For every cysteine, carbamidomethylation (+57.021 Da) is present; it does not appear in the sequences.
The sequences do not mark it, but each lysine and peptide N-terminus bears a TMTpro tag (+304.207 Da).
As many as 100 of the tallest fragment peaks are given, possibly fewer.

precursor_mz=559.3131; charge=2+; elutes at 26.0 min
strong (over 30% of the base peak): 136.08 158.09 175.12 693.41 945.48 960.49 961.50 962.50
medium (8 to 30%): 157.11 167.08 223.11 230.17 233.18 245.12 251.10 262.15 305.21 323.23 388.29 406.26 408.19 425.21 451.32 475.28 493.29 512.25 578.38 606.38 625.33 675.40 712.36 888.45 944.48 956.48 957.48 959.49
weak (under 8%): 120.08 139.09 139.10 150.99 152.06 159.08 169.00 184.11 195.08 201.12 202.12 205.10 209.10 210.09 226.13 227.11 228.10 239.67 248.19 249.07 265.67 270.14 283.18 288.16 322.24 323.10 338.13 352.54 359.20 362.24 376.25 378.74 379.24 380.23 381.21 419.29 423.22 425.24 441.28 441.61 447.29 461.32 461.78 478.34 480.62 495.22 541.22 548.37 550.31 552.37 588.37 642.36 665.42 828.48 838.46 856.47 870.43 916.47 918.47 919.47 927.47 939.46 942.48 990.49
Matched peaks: 175.12: y1 | 262.15: y2 | 425.21: y3 | 512.25: y4 | 625.33: y5 | 712.36: y6 | 406.26: b1 | 493.29: b2 | 606.38: b3 | 693.41: b4 | 856.47: b5 | 157.11: y1-18 | 158.09: y1-17 | 245.12: y2-17 | 408.19: y3-17 | 495.22: y4-17 | 475.28: b2-18 | 588.37: b3-18 | 675.40: b4-18 | 838.46: b5-18 | 578.38: a3 | 665.42: a4 | 828.48: a5 | 550.31: precursor-18(2+) | 270.14: SLS-18 internal | 288.16: SLS internal | 338.13: SYS internal | 136.08: immonium Y | 305.21: tag ion
Candidate sequences: {"TSLSYSR": "firm, 99%"}
PTMs: only the fixed ones; Calculated mass: 1116.6100 Da; Precursor mass error: +1.5 ppm; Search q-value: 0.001; Source protein: Histone-lysine N-methyltransferase SETD2 (Setd2, E9Q5F9); Position in protein: 416-422; Observed mass: 1116.612 Da

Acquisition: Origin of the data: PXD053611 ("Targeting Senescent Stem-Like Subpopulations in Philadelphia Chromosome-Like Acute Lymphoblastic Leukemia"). Sampled organism(s): Mus musculus. The study looks for mechanisms of therapeutic escape in CRLF2-rearranged Ph-like acute lymphoblastic leukemia patient-derived xenografts treated in vivo with the JAK inhibitor ruxolitinib. Leukemia cells harvested at five treatment timepoints from two xenograft models were combined in one TMT16 phosphoproteomics pool. The pool was fractionated, and each run is one fraction. Experimental condition: run type: fraction series; material: leukemia cells from xenograft; health: CRLF2-rearranged Ph-like B-cell acute lymphoblastic leukemia; treatment: ruxolitinib in vivo; extract: TiO2 phosphopeptide enrichment; mixed channels: ruxolitinib 0, 3, 7, 28, 56 days in two xenograft models; fraction: 19. The proteins were cleaved with trypsin. Spectra were acquired by HCD fragmentation; the instrument was Q Exactive HF.